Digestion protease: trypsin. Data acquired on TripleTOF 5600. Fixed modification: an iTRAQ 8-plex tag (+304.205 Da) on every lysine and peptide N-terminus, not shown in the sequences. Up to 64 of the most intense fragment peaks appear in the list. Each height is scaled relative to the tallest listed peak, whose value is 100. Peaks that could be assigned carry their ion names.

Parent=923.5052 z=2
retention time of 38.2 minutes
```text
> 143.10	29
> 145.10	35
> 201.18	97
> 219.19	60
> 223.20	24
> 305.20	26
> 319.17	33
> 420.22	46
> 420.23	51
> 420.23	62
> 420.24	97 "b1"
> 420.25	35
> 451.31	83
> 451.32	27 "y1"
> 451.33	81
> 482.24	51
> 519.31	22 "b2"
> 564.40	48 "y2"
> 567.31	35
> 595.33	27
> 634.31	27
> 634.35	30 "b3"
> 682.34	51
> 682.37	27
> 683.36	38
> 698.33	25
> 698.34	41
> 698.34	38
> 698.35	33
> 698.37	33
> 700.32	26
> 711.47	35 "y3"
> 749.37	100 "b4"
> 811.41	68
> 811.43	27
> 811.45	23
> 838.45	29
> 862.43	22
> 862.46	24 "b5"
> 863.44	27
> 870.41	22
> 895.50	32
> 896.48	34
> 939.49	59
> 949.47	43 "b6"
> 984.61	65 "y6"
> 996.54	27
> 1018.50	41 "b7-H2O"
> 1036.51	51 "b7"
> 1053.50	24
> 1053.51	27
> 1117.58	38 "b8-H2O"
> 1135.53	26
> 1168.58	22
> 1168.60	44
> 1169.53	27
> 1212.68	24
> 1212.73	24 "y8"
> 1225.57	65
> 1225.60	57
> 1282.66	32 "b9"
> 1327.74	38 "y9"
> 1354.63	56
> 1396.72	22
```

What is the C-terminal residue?
Lysine, symbol K.

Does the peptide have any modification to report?
No reportable modification.

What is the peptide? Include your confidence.
DVDDLSSVFLK - very high

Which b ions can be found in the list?
b1, b2, b3, b4, b5, b6, b7 and b9.

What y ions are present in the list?
y1, y2, y3, y6, y8 and y9.